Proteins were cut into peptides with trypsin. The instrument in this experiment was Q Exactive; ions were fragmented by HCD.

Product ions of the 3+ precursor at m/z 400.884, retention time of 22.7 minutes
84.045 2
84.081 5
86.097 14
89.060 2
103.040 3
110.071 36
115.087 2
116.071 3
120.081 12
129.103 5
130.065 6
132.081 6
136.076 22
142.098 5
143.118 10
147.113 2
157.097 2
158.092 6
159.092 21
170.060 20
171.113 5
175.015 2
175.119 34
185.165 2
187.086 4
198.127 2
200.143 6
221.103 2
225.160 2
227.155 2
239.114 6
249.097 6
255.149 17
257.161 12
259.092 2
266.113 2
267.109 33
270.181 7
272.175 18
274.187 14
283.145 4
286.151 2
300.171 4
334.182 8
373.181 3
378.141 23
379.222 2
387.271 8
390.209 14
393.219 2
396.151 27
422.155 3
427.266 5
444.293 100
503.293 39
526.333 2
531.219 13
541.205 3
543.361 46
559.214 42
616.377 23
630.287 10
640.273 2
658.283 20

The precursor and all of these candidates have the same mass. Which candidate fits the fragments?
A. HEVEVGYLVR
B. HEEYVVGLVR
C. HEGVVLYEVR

B fits best.

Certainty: 99%
Annotation: 175.119 y1 | 274.187 y2 | 387.271 y3 | 444.293 y4 | 543.361 y5 | 267.109 b2 | 396.151 b3 | 559.214 b4 | 658.283 b5 | 158.092 y1-17 | 257.161 y2-17 | 427.266 y4-17 | 526.333 y5-17 | 249.097 b2-18 | 378.141 b3-18 | 541.205 b4-18 | 640.273 b5-18 | 239.114 a2 | 531.219 a4 | 630.287 a5 | 129.103 internal VG-28 | 143.118 internal GL-28 | 157.097 internal VG | 171.113 internal GL | 259.092 internal EE | 270.181 internal VGL | 422.155 internal EEY | 84.045 immonium E-18 | 86.097 immonium L/I | 110.071 immonium H | 136.076 immonium Y